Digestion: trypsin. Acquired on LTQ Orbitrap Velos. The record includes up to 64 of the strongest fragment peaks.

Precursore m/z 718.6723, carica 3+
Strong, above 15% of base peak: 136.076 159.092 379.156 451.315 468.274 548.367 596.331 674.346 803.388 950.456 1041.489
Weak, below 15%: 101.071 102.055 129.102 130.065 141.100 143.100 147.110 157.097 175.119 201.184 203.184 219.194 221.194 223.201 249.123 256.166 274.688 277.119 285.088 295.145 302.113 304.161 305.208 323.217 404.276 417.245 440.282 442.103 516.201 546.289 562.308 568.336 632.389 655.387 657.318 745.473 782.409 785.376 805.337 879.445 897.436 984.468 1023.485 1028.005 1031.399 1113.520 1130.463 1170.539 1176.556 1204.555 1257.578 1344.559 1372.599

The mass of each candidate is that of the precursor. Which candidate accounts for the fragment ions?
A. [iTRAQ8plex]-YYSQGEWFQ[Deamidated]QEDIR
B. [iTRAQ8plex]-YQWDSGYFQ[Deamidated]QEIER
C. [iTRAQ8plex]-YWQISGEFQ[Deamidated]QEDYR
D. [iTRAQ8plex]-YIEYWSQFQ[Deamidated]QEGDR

B, sequence [iTRAQ8plex]-YQWDSGYFQ[Deamidated]QEIER.

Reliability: 0.99
Fragment matches:
mz,ion
136.076,Y immonium
950.456,y7+
803.388,y6+
596.331,b2+
1041.489,b6+
674.346,y5+
468.274,b1+
159.092,W immonium
1257.578,y10+
175.119,y1+
1170.539,y9+
546.289,y4+
897.436,b4+
1204.555,b7+
417.245,y3+
1372.599,y11+
1113.520,y8+
782.409,b3+
101.071,Q immonium
1023.485,b6-H2O+
304.161,y2+
1176.556,a7+
657.318,y5-NH3+
785.376,y6-H2O+
249.123,FQ[Deamidated]-CO internal
440.282,a1+
102.055,E immonium
984.468,b5+
302.113,WD internal
277.119,FQ[Deamidated] internal
568.336,a2+